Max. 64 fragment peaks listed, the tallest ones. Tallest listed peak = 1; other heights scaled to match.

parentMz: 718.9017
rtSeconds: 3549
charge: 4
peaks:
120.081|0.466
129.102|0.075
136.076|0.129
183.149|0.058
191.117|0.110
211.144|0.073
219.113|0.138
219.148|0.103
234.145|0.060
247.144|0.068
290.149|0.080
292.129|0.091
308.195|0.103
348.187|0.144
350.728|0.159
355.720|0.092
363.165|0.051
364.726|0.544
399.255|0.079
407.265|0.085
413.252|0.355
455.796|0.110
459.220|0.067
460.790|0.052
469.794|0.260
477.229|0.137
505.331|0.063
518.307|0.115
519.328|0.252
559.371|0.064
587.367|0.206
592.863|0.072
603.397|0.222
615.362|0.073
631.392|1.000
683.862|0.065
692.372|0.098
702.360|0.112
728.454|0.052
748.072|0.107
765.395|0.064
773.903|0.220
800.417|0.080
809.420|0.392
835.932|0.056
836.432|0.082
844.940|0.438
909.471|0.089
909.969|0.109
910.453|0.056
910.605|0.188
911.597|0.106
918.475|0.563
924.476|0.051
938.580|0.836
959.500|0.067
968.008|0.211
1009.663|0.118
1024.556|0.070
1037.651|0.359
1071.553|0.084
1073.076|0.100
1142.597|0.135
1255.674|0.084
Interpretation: IRFTLPPLVFAAYQLAFRYKENSK 99%
Elemental formula: C138H210N34O33
Calculated monoisotopic mass: 2871.5800 Da
Explained intensity: 87%
Protein: Vacuolar protein sorting-associated protein 35 (VPS35, Q96QK1)
Position in protein: 525-548
Taxon: Homo sapiens
Peak annotations: 120.081 F immonium, 129.102 y(1)-H2O, 136.076 Y immonium, 183.149 int(LP-CO), 191.117 int(FA-CO), 211.144 int(LP), 219.113 int(FA), 219.148 int(VF-CO), 234.145 y(2), 247.144 int(VF), 290.149 int(FAA), 292.129 int(YQ), 308.195 int(LPP), 348.187 y(3), 355.720 b(6)-H2O(2+), 363.165 int(AYQ), 364.726 b(6)(2+), 407.265 int(PPLV), 413.252 b(7)(2+), 459.220 y(4)-H2O, 460.790 b(8)-H2O(2+), 469.794 b(8)(2+), 477.229 y(4), 518.307 b(4), 519.328 b(9)(2+), 592.863 b(10)(2+), 603.397 a(5), 631.392 b(5), 683.862 y(11)-NH3(2+), 692.372 y(11)(2+), 748.072 y(19)(3+), 765.395 y(12)-NH3(2+), 773.903 y(12)(2+), 800.417 y(13)-H2O(2+), 809.420 y(13)(2+), 835.932 y(14)-H2O(2+), 836.432 y(14)-NH3(2+), 844.940 y(14)(2+), 909.471 y(15)-H2O(2+), 909.969 y(15)-NH3(2+), 918.475 y(15)(2+), 938.580 b(8), 959.500 y(16)-NH3(2+), 968.008 y(16)(2+), 1024.556 y(17)(2+), 1037.651 b(9), 1071.553 y(8), 1073.076 y(18)(2+), 1142.597 y(9), 1255.674 y(10)

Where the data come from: The origin of the sample is Homo sapiens. Cleavage enzyme: trypsin. Spectra were acquired by HCD fragmentation.